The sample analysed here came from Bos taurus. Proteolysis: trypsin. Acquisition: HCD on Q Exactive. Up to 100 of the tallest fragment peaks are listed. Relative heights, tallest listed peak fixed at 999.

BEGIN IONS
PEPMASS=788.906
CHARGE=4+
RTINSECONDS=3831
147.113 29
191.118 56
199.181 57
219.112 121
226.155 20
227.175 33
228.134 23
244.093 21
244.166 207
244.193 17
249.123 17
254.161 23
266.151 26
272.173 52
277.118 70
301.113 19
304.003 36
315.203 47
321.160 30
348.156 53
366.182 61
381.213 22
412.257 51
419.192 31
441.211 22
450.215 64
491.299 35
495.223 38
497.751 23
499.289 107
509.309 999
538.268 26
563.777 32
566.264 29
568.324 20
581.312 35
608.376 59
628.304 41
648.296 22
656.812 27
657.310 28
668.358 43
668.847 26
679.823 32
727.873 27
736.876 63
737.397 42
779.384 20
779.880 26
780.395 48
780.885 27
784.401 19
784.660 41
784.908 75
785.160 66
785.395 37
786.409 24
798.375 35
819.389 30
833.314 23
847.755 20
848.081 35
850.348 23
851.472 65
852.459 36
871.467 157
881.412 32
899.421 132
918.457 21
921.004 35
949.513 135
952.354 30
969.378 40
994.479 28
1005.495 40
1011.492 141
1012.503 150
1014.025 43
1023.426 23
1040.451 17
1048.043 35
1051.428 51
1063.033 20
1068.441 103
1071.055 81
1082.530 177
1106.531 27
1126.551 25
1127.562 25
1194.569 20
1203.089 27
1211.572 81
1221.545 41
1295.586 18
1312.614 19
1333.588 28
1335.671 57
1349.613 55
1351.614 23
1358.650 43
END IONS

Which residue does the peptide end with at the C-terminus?
Lysine, written K.

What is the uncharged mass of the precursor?
3151.595 Da, which is the difference m/z − 1.00728 multiplied by 4.

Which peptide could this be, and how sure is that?
RPSLNDDTLNEGVGLVHPSTTAEHIPSPAK
Estimated probability: 95%

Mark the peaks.
y17²⁺ 871.47, b9 1012.50, y9 949.51, b8 899.42, y5 499.29, y21²⁺ 1071.06, precursor-NH3⁴⁺+i 784.91, precursor-NH3⁴⁺+2i 785.16, b8²⁺ 450.22, y14²⁺ 736.88, y3 315.20, y20²⁺ 1014.03, y13²⁺ 668.36, precursor-NH3⁴⁺ 784.66, b11²⁺ 628.30, b7 798.38, y18²⁺ 921.00, y17³⁺ 581.31, b8-H2O 881.41, b10²⁺ 563.78, y1 147.11, b12²⁺+i 657.31, y14-H2O²⁺ 727.87, b12²⁺ 656.81, b10+i 1127.56, b10 1126.55, y15²⁺ 786.41, b2 254.16, b9-H2O²⁺ 497.75, b8-H2O²⁺ 441.21, b12-NH3²⁺ 648.30, b24³⁺ 847.76, b5 568.32, b12 1312.61, precursor-H2O⁴⁺ 784.40, int NEG 301.11, b12-NH3 1295.59